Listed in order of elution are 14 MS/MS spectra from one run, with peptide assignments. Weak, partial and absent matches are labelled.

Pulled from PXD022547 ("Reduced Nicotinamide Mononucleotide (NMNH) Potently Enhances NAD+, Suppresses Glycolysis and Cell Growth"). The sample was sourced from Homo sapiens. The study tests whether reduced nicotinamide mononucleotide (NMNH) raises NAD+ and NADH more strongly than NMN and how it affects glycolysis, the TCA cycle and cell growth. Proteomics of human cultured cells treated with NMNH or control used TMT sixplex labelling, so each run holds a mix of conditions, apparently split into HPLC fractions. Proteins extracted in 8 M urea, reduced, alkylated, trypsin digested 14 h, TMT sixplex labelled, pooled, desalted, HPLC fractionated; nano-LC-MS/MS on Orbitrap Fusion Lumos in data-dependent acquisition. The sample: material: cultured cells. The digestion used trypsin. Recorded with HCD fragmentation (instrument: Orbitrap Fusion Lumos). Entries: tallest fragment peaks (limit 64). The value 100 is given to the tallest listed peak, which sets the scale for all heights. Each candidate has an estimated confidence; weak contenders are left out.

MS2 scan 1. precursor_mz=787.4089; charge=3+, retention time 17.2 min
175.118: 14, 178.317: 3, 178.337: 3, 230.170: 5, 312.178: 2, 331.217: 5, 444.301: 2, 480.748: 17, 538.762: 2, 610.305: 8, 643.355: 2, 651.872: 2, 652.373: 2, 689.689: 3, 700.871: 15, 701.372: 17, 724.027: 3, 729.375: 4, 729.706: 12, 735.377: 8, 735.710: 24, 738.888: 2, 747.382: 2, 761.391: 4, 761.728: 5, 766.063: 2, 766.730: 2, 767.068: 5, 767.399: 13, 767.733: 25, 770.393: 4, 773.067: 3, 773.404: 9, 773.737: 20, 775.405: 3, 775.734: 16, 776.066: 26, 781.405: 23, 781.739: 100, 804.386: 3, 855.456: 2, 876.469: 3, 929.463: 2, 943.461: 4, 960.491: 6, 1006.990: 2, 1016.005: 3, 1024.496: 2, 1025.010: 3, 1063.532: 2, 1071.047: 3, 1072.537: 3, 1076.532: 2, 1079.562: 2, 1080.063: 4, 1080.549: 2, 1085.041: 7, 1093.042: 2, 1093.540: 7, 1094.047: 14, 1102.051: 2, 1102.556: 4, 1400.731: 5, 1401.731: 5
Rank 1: [+229.1629]-TIQTQAQREDGHRPNSHR
ID confidence: 0.85
Alternative assignments: none of these - 0.15
PTMs: a TMT 6/10/11-plex tag on the N-terminus | Calculated mass: 2359.2056 Da | Precursor error: -0.3 ppm | Organism: Homo sapiens | Specificity: one end was not made by the enzyme | Stretches of unproven order: Q3-E9, H12-R13, P14-S16
Annotation:
175.118  y1
230.170  cleaved tag
312.178  y2
331.217  b1
444.301  b2
480.748  y8++
610.305  y5
643.355  b9++
700.871  b10++
701.372  b10++ isotope
729.375  b11++
781.405  parent-H2O+++
781.739  parent-NH3+++
943.461  y8-NH3
960.491  y8
1006.990  y17-NH3++
1016.005  b16-H2O++
1025.010  b16++
1085.041  b17-NH3++
1093.540  b17++
1094.047  b17++ isotope
1400.731  b10
1401.731  b10 isotope

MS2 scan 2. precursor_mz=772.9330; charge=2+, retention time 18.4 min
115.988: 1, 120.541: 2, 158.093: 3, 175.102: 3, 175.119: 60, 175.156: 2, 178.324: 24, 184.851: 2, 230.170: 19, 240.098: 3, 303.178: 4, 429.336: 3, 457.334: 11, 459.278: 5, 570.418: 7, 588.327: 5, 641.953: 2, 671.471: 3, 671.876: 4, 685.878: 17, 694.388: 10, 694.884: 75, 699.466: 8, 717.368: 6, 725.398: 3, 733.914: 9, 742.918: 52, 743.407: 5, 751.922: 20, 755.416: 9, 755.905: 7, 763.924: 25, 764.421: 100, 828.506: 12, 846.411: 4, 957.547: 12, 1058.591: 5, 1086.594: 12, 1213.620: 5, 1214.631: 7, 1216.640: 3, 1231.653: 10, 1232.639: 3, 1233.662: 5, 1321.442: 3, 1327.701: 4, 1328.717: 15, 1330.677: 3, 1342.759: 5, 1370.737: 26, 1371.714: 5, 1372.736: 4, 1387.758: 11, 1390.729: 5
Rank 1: K[+229.1629]VLEEEEQRR
ID confidence: 0.80
Alternative assignments: [+229.1629]-KVLEEEEQRR - 0.10
The fragments leave the site open.
Organism: Homo sapiens
Annotation (best match):
158.093  y1-NH3
175.119  y1
230.170  cleaved tag
429.336  a2
457.334  b2
459.278  y3
570.418  b3
588.327  y4
671.471  a4
685.878  b9++
699.466  b4
717.368  y5
763.924  parent-H2O++
764.421  parent-NH3++
828.506  b5
846.411  y6
957.547  b6
1058.591  a7
1086.594  b7
1214.631  b8
1342.759  a9
1370.737  b9

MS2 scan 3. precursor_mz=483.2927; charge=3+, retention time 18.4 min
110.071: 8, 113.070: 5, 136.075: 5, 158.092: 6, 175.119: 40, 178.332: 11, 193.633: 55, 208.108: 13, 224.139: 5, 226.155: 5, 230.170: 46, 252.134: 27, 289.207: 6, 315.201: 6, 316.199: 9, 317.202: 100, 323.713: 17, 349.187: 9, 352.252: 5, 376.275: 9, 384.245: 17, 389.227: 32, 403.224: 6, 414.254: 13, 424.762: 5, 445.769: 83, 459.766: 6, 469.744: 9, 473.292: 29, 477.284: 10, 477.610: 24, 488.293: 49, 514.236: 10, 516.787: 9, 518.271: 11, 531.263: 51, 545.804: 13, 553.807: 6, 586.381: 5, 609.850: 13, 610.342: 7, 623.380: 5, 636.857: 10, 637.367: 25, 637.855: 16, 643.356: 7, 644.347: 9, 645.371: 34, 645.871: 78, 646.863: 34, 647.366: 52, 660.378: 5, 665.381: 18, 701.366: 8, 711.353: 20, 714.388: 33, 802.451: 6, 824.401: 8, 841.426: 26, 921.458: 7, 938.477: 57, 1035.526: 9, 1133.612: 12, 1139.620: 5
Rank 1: K[+229.1629]DISENK[+229.1629]R
ID confidence: 0.60
Alternative assignments: none of these - 0.40
Annotation:
158.092  y1-NH3
175.119  y1
230.170  cleaved tag
315.201  y3-NH3++
323.713  y3++
473.292  b2
477.284  parent-H2O+++
488.293  y6++
545.804  y7++
586.381  b3
802.451  b5

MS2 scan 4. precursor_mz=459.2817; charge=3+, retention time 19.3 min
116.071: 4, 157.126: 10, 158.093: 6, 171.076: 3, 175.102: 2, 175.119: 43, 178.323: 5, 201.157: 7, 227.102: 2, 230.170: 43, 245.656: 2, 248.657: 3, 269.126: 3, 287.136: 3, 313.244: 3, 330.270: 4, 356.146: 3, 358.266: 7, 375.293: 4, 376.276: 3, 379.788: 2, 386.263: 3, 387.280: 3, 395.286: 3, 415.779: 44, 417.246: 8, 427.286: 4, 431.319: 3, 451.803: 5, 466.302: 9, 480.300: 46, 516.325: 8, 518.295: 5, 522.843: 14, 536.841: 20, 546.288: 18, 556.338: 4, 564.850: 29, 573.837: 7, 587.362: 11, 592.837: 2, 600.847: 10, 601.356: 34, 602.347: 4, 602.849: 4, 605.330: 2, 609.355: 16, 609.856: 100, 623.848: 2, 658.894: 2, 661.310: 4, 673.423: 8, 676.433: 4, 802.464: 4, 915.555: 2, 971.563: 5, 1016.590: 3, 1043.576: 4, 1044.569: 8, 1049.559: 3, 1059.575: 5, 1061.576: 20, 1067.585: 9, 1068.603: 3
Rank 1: [+229.1629]-KK[+229.1629]DELER
ID confidence: 0.75
Alternative assignments: K[+229.1629]K[+229.1629]DELER - 0.05; none of these - 0.20
The fragments leave the site open.
Annotation (best match):
158.093  y1-NH3
175.119  y1
230.170  cleaved tag
287.136  y2-NH3
330.270  a1
358.266  b1
415.779  b3++
417.246  y3
480.300  b4++
536.841  b5++
546.288  y4
661.310  y5

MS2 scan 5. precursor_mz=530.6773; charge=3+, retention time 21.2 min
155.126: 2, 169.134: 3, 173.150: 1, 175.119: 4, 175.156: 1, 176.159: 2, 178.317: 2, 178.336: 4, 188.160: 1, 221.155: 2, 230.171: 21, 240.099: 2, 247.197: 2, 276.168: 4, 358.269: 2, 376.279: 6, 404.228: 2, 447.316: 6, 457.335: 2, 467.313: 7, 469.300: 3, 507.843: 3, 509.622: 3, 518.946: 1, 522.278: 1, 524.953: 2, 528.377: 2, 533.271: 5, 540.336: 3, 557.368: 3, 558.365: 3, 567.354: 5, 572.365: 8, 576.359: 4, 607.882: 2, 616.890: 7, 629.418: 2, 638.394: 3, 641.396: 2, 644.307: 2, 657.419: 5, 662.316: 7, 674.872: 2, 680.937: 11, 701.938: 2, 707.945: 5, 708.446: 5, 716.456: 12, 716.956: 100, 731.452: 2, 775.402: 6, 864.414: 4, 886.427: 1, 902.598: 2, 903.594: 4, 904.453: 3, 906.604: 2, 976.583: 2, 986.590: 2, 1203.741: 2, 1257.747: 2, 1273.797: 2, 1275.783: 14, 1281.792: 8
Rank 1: K[+229.1629]VAEK[+229.1629]EAK[+229.1629]
ID confidence: 0.70
Alternative assignments: [+229.1629]-KVAEK[+229.1629]EAK[+229.1629] - 0.25
The fragments leave the site open.
Organism: Homo sapiens
Annotation (best match):
230.171  cleaved tag
358.269  y1-H2O
376.279  y1
447.316  y2
457.335  b2
467.313  y4++
507.843  b5++
528.377  b3
567.354  y6++
572.365  b6++
576.359  y3
607.882  b7++
616.890  y7++
657.419  b4

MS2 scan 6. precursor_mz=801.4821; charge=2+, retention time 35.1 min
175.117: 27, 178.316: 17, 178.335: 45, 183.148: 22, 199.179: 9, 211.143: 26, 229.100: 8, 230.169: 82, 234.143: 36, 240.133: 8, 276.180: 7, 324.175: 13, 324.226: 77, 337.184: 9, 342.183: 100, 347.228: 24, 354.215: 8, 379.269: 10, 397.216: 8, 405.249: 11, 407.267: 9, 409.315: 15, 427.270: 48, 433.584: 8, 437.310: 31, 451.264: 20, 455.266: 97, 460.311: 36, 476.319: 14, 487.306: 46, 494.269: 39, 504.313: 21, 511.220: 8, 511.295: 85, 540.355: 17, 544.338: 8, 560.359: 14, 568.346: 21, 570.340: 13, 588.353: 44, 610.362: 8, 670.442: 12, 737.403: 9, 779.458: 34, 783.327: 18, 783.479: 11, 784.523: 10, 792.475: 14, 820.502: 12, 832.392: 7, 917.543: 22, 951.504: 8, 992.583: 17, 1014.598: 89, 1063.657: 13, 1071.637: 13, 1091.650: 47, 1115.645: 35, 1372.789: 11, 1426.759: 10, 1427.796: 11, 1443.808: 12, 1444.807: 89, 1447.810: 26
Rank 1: K[+229.1629]ETPPPLVPPAAR
ID confidence: 0.95
PTMs: a TMT 6/10/11-plex tag on K1 | Calculated mass: 1600.9504 Da | Precursor error: -0.4 ppm | Organism: Homo sapiens | Stretches of unproven order: K1-E2, P6-L7, P9-A12
Annotation:
175.117  y1
230.169  cleaved tag
240.133  PAA internal
337.184  PPAA internal
397.216  y4-NH3
405.249  PPPL internal
487.306  b2
494.269  y5-NH3
504.313  PPPLV internal
511.295  y5
560.359  a3
570.340  b3-H2O
588.353  b3
610.362  y6
792.475  parent-H2O++
820.502  y8
917.543  y9
992.583  b7
1014.598  y10
1063.657  a8
1091.650  b8
1115.645  y11

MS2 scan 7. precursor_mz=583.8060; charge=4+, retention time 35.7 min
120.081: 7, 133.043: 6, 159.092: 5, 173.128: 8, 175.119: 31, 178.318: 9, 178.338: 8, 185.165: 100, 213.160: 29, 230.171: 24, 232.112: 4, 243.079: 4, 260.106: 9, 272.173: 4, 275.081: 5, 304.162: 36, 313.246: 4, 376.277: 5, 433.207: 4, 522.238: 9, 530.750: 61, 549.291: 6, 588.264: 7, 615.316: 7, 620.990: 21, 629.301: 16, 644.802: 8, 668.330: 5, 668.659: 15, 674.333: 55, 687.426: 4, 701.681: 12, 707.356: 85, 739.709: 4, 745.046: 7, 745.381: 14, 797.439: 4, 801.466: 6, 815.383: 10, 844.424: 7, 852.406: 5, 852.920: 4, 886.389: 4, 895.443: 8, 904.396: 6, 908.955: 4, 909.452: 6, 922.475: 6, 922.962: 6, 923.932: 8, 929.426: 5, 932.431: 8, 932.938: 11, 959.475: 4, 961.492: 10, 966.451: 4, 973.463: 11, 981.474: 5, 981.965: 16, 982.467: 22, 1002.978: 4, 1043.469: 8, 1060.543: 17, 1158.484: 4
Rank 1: VIVC[+57.0215]NTK[+229.1629]LDNNWGREER
ID confidence: 0.99
PTMs: carbamidomethylation on C4 and a TMT 6/10/11-plex tag on K7 | Calculated mass: 2331.1957 Da | Precursor error: -0.3 ppm | Organism: Homo sapiens | Stretches of unproven order: N5-T6, N10-R14
Annotation:
133.043  C(cam) immonium
159.092  W immonium
175.119  y1
185.165  a2
213.160  b2
230.171  cleaved tag
232.112  VC[+57.0215]-CO internal
260.106  VC[+57.0215] internal
275.081  C[+57.0215]N internal
304.162  y2
433.207  y3
522.238  y8-NH3++
530.750  y8++
549.291  y11+++
588.264  y9++
620.990  y13+++
629.301  y5-NH3
644.802  y10++
674.333  y14+++
687.426  TK[+229.1629]LD internal
707.356  y15+++
745.046  y16+++
745.381  y16+++ isotope
815.383  y6-NH3
922.475  y13-NH3++
929.426  y7-NH3
1043.469  y8-NH3
1158.484  y9-NH3

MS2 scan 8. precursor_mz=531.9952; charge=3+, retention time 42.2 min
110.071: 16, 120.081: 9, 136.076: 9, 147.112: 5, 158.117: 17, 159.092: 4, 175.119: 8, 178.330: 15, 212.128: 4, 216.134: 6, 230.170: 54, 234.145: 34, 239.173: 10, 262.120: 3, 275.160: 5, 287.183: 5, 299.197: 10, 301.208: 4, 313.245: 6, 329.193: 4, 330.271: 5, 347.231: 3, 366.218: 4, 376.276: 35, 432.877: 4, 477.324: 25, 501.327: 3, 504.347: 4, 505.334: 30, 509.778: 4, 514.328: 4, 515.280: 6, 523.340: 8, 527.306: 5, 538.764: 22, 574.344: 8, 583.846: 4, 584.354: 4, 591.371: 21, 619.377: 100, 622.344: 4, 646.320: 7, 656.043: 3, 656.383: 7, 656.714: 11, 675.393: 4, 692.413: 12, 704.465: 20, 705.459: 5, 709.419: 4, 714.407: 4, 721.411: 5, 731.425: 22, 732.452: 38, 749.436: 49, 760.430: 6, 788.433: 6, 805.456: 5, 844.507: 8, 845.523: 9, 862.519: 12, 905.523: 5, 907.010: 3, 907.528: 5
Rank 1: K[+229.1629]FNILGTNTK[+229.1629]
ID confidence: 0.95
PTMs: a TMT 6/10/11-plex tag on K1 and a TMT 6/10/11-plex tag on K10 | Calculated mass: 1592.9656 Da | Precursor error: -1.1 ppm | Organism: Homo sapiens | Stretches of unproven order: K1-F2
Annotation:
120.081  F immonium
230.170  cleaved tag
262.120  FN internal
287.183  y3-H2O++
330.271  a1
366.218  y5-H2O++
376.276  y1
477.324  y2
505.334  b2
574.344  y3-NH3
591.371  y3
619.377  b3
675.393  y4-NH3
692.413  y4
731.425  y5-H2O
749.436  y5
844.507  y6-H2O
862.519  y6

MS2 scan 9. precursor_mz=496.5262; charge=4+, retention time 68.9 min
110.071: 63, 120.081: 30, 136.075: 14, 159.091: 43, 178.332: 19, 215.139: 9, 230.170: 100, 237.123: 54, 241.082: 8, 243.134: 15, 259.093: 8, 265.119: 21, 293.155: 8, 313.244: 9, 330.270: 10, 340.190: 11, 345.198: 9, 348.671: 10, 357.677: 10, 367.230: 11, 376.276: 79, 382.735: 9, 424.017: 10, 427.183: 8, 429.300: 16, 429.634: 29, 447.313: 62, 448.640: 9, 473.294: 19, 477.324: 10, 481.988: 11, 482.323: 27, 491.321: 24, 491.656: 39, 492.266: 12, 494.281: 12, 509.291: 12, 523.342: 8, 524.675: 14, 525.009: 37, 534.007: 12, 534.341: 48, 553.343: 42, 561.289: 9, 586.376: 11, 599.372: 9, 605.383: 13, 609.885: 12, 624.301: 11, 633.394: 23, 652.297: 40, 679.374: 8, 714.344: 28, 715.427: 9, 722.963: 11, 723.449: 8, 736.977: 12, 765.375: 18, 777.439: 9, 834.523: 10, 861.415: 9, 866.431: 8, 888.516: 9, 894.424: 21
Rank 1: TYLEEELDK[+229.1629]WAK[+229.1629]
ID confidence: 0.99
PTMs: a TMT 6/10/11-plex tag on K9 and a TMT 6/10/11-plex tag on K12 | Calculated mass: 1982.0766 Da | Precursor error: -0.5 ppm | Organism: Homo sapiens | Stretches of unproven order: T1-Y2, L3-E6, D8-K9
Annotation:
136.075  Y immonium
159.091  W immonium
230.170  cleaved tag
237.123  a2
265.119  b2
376.276  y1
429.300  y2-H2O
447.313  y2
492.266  parent-NH3++++
553.343  y5++
586.376  LDK[+229.1629] internal
609.885  y6++
633.394  y3

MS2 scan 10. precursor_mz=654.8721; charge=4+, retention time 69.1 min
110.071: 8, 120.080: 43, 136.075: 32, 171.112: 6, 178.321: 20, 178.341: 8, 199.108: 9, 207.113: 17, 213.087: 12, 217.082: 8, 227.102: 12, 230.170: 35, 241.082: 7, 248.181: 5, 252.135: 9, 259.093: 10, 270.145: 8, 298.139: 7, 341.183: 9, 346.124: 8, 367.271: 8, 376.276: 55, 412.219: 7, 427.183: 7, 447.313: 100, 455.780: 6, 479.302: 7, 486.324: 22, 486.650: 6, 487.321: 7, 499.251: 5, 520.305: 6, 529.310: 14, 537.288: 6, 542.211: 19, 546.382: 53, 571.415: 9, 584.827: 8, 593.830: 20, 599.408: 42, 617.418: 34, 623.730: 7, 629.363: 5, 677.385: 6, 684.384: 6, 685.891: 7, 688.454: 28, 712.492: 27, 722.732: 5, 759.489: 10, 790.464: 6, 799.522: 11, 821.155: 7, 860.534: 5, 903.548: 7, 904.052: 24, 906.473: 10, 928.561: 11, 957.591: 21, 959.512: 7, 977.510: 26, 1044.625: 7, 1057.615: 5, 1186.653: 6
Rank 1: K[+229.1629]GAILSEEELAAMSPTAAAVAK[+229.1629]
ID confidence: 0.90
Alternative assignments: [+229.1629]-KGAILSEEELAAMSPTAAAVAK[+229.1629] - 0.05
The fragments leave the site open.
PTMs: a TMT 6/10/11-plex tag on K1 and a TMT 6/10/11-plex tag on K22 | Calculated mass: 2615.4610 Da | Precursor error: -0.6 ppm | Organism: Homo sapiens | Stretches of unproven order: K1-A3, L10-A11, A12-M13
Annotation (best match):
171.112  AV internal
199.108  PT internal
217.082  SE internal
230.170  cleaved tag
241.082  EE-H2O internal
252.135  PTA-H2O internal
259.093  EE internal
270.145  PTA internal
341.183  PTAA internal
346.124  SEE internal
376.276  y1
412.219  PTAAA internal
447.313  y2
455.780  b7-H2O++
479.302  y8++
486.324  b3
520.305  b8-H2O++
529.310  b8++
546.382  y3
571.415  a4
584.827  b9-H2O++
593.830  b9++
599.408  b4
617.418  y4
685.891  b11++
688.454  y5
712.492  b5
759.489  y6
799.522  b6
860.534  y7
928.561  b7
957.591  y8
1044.625  y9
1057.615  b8
1186.653  b9

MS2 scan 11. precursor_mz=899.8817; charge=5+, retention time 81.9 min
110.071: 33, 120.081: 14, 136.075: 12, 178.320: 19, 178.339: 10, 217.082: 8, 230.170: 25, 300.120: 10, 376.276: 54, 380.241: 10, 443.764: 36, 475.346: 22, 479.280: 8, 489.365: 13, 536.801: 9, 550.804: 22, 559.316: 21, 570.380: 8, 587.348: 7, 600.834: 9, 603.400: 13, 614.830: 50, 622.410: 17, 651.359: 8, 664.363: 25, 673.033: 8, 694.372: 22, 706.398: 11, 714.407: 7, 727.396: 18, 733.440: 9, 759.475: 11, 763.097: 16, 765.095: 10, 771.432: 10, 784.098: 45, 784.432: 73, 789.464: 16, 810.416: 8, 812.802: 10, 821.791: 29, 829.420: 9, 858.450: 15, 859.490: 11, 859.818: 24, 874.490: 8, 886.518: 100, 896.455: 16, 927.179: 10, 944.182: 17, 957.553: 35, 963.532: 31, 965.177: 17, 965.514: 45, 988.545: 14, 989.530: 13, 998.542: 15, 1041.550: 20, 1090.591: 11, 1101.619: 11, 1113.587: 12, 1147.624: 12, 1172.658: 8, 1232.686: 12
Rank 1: [+229.1629]-GQQLVM[+15.9949]MPNK[+229.1629]HNVEVLGILSDDVETDTVAPGENLK[+229.1629] picked at isotope +1
ID confidence: 0.30
Alternative assignments: [+229.1629]-GQQLVMM[+15.9949]PNK[+229.1629]HN[+0.9840]VEVLGILSDDVETDTVAPGENLK[+229.1629] - 0.20; [+229.1629]-GQQLVMM[+15.9949]PNK[+229.1629]HNVEVLGILSDDVETDTVAPGENLK[+229.1629] picked at isotope +1 - 0.15; [+229.1629]-GQQLVMM[+15.9949]PN[+0.9840]K[+229.1629]HNVEVLGILSDDVETDTVAPGENLK[+229.1629] - 0.15; none of these - 0.20
Annotation (best match):
110.071  H immonium
230.170  cleaved tag
376.276  y1
443.764  y6++
479.280  y7++
489.365  y2
603.400  y3
651.359  b13+++
694.372  b14+++
727.396  b15+++
765.095  b16+++
784.098  b17+++
784.432  b17+++ isotope
789.464  y5
821.791  b18+++
859.490  b19+++
859.818  b19+++ isotope
886.518  y6
957.553  y7
965.177  b22+++
965.514  b22+++ isotope
1090.591  b15++

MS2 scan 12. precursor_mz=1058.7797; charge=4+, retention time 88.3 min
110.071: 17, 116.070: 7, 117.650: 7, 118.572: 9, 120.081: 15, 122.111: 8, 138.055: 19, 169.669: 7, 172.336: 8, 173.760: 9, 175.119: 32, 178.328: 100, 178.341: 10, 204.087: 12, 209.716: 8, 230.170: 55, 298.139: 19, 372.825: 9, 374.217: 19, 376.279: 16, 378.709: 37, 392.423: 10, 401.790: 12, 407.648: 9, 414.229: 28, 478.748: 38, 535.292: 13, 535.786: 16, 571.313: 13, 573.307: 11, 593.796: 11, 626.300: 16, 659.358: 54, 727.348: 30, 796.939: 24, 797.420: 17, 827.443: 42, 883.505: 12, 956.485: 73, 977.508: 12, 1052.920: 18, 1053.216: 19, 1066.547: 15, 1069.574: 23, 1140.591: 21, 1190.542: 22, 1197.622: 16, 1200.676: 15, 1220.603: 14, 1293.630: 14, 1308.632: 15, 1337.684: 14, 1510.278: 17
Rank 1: [+229.1629]-VSEGGPAEIAGLQIGDK[+229.1629]IM[+15.9949]QVN[+0.9840]GWDMTMVTHDQAR picked at isotope +2
ID confidence: 0.70
Alternative assignments: [+229.1629]-VSEGGPAEIAGLQIGDK[+229.1629]IM[+15.9949]Q[+0.9840]VNGWDMTMVTHDQAR picked at isotope +2 - 0.05; [+229.1629]-VSEGGPAEIAGLQ[+0.9840]IGDK[+229.1629]IM[+15.9949]QVNGWDMTMVTHDQAR picked at isotope +2 - 0.05; none of these - 0.20
Annotation (best match):
110.071  H immonium
175.119  y1
230.170  cleaved tag
298.139  PAE internal
374.217  y3
626.300  y5
659.358  b5
727.348  y6
827.443  b7
956.485  b8
1069.574  b9
1140.591  b10
1197.622  b11

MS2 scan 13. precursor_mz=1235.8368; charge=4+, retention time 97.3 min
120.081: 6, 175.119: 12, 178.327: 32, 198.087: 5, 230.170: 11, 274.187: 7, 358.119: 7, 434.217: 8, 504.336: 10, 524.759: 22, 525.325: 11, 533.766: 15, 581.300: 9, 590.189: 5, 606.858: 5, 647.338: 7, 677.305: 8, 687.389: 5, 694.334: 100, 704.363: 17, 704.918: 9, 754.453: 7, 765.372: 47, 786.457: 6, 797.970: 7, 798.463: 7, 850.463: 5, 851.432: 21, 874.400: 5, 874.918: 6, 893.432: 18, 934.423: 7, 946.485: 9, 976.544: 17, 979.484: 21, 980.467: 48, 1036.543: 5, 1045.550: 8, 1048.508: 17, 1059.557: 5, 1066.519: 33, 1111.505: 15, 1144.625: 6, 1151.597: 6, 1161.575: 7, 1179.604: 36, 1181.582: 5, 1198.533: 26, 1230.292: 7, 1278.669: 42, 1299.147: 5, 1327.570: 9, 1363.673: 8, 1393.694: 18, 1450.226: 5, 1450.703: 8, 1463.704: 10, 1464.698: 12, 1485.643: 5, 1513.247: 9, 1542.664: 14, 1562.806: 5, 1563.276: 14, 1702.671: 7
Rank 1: [+229.1629]-LC[+57.0215]GSGFQSIVN[+0.9840]GC[+57.0215]QEIC[+57.0215]VK[+229.1629]EAEVVLC[+57.0215]GGTESMSQAPYC[+57.0215]VR picked at isotope +1
ID confidence: 0.90
PTMs: a TMT 6/10/11-plex tag on the N-terminus, carbamidomethylation on C2, deamidation on N11, carbamidomethylation on C13, carbamidomethylation on C17, a TMT 6/10/11-plex tag on K19, carbamidomethylation on C26 and carbamidomethylation on C38 | Calculated mass: 4938.3194 Da | Organism: Homo sapiens | Stretches of unproven order: L1-S4, C13-K19, A21-E22, V24-C26, G28-T29, P36-Y37
Annotation:
120.081  F immonium
175.119  y1
230.170  cleaved tag
274.187  y2
434.217  y3
647.338  b4
677.305  y5-NH3
687.389  K[+229.1629]EAE internal
694.334  y5
704.363  b5
765.372  y6
851.432  b6
893.432  y7
979.484  b7
980.467  y8
1048.508  b8-H2O
1066.519  b8
1111.505  y9
1179.604  b9
1198.533  y10
1278.669  b10
1299.147  b19++
1327.570  y11
1363.673  b20++
1393.694  b11
1450.703  b12
1463.704  b22++
1485.643  y13
1513.247  b23++
1542.664  y14

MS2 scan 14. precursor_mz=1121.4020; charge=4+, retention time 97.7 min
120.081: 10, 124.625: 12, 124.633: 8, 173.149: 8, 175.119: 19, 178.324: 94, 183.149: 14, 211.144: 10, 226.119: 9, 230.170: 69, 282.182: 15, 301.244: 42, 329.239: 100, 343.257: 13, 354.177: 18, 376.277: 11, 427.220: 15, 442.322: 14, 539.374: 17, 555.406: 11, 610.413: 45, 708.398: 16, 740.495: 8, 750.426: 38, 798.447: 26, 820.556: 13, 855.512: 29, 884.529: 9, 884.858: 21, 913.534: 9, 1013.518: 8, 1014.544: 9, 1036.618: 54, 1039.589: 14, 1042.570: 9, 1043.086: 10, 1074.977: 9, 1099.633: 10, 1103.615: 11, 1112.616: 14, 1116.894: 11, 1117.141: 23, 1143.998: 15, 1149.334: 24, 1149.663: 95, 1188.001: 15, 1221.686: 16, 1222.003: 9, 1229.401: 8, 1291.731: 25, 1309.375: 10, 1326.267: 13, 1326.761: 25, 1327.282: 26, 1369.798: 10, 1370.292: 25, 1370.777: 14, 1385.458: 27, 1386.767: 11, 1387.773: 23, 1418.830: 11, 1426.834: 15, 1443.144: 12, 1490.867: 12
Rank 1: [+229.1629]-VPLAPITDPQQLQLSPLK[+229.1629]GLSLVDK[+229.1629]ENTPPALSGTR picked at isotope +1
ID confidence: 0.40
Alternative assignments: [+229.1629]-VPLAPITDPQQLQLSPLK[+229.1629]GLSLVDK[+229.1629]EN[+0.9840]TPPALSGTR - 0.05; [+229.1629]-VPLAPITDPQQLQ[+0.9840]LSPLK[+229.1629]GLSLVDK[+229.1629]ENTPPALSGTR - 0.05; none of these - 0.50
Annotation (best match):
175.119  y1
230.170  cleaved tag
282.182  PLA internal
301.244  a1
329.239  b1
354.177  PQQ internal
427.220  PITD internal
539.374  b3
610.413  b4
750.426  y12++
798.447  y8
820.556  b6
884.529  y21+++
884.858  y21+++ isotope
913.534  y22+++
1036.618  b8
1042.570  y18++
1116.894  parent-NH3++++
1117.141  parent-NH3++++ isotope
1149.334  y28+++
1149.663  y28+++ isotope
1326.267  y21++
1326.761  y21++ isotope
1369.798  y22++
1370.292  y22++ isotope